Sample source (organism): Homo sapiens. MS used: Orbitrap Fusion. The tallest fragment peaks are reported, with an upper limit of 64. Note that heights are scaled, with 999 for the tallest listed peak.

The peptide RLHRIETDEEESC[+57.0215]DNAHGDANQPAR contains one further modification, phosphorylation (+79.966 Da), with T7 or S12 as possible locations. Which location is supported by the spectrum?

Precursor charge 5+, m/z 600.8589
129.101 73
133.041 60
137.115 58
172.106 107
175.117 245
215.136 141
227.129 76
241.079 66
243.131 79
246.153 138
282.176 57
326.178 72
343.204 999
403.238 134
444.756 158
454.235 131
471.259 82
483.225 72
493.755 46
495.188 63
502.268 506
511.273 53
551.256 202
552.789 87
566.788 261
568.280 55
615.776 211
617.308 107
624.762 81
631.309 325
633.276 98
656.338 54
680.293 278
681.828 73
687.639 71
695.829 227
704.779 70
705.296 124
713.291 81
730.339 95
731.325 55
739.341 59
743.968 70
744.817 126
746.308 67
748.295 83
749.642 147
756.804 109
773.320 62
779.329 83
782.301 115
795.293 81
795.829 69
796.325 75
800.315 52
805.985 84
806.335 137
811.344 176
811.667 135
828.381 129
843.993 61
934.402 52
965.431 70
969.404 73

The modification is assigned to T7: RLHRIET[+79.9663]DEEESC[+57.0215]DNAHGDANQPAR. With the modification on T7 there is a fit to b(8)++ at 551.256, b(9)++ at 615.776 and b(10)++ at 680.293; with it on S12 there is not.

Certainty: very strong
Peak labels: y(1)+ +R (175.117), y(2)+ +A (246.153), y(3)+ +P (343.204), y(3)++ (172.106), y(4)+ +Q (471.259), y(6)+ +AN (656.338), y(8)+ +GD (828.381), y(9)++ +H (483.225), y(12)++ +DNA (633.276), y(13)++ +C[+57.0215] (713.291), y(14)++ +S (756.804), b(4)++ (282.176), b(6)++ +IE (403.238), b(8)++ +T[+79.9663]D (551.256), b(9)++ +E (615.776), b(10)++ +E (680.293), b(11)++ +E (744.817), b(18)+++ (743.968), b(19)+++ +D (782.301), b(20)+++ +A (805.985), b(21)+++ +N (843.993), y(3)-NH3+ (326.178), y(4)-NH3+ (454.235), y(5)-NH3+ (568.280), y(12)-NH3++ (624.762), y(13)-NH3++ (704.779), y(14)-NH3++ (748.295), b(7)-H3PO4++ (444.756), b(8)-H3PO4++ (502.268), b(9)-H3PO4++ (566.788), b(10)-H3PO4++ (631.309), b(11)-H3PO4++ (695.829), b(12)-H3PO4++ (739.341), b(12)-H2O++ (779.329), b(16)-H3PO4++ (969.404), int IE-CO (215.136), int IE (243.131), imm C(cam) (133.041)